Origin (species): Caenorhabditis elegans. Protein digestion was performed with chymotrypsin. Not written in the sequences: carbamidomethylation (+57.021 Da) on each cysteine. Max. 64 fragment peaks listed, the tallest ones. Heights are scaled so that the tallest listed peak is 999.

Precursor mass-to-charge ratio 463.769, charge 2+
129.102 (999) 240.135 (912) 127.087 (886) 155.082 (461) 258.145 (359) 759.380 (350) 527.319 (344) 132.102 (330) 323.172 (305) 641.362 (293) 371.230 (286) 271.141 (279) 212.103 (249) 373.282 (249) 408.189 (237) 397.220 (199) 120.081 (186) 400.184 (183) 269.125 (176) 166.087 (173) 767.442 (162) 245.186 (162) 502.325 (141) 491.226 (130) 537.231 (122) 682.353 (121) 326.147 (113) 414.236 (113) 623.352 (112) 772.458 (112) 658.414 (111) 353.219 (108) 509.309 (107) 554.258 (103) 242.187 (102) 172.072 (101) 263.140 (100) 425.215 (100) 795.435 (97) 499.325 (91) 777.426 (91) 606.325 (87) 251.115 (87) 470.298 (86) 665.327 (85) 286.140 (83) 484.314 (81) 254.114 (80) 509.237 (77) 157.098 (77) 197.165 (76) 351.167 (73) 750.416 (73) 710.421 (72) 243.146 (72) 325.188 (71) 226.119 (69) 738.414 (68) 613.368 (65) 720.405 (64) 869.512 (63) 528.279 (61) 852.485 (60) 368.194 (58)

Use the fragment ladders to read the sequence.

With a charge of 2+, the precursor at m/z 463.769 amounts to 925.523 Da as a neutral molecule.

y ions read from the C-terminal end; the starting point is water plus a proton (19.018):
y1 132.102: +113.084 = L/I
y2 245.186: +113.084 = L/I
y3 373.282: +128.096 = K
y4 502.325: +129.043 = E
y? 658.414: +156.089 = a gap that may be R, or G + V (this step gives no order)
y? 772.458: +114.044 = N
y? 869.512: +97.054 = P
Final y -> MH+: 57.02 = G

b ladder from the N-terminus, baseline proton = 1.007:
b2 155.082: +154.075 = a gap that may be G + P (this step gives no order)
b3 269.125: +114.043 = N
b4 326.147: +57.022 = G
b5 425.215: +99.068 = V
b6 554.258: +129.043 = E
b7 682.353: +128.095 = K
b8 795.435: +113.082 = L/I
Going from the last b ion to the whole peptide (MH+ minus water): 113.09 = L/I

Calculated mass 925.523 Da; matched peptide GPNGVEKIL. Note that the steps do not separate L from I.

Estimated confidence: 99%
Peaks accounted for:
127.087	a2
132.102	y1
155.082	b2
245.186	y2
251.115	b3-H2O
269.125	b3
271.141	int(NGV)
286.140	int(GVE)
326.147	b4
353.219	int(EKI-H2O)
368.194	int(PNGV)
371.230	int(EKI)
373.282	y3
397.220	a5
400.184	int(NGVE)
408.189	b5-NH3
414.236	int(GVEK)
425.215	b5
470.298	int(VEKI)
484.314	y4-H2O
502.325	y4
537.231	b6-NH3
554.258	b6
658.414	y6
665.327	b7-NH3
682.353	b7
767.442	a8
772.458	y7
777.426	b8-H2O
795.435	b8
852.485	y8-NH3
869.512	y8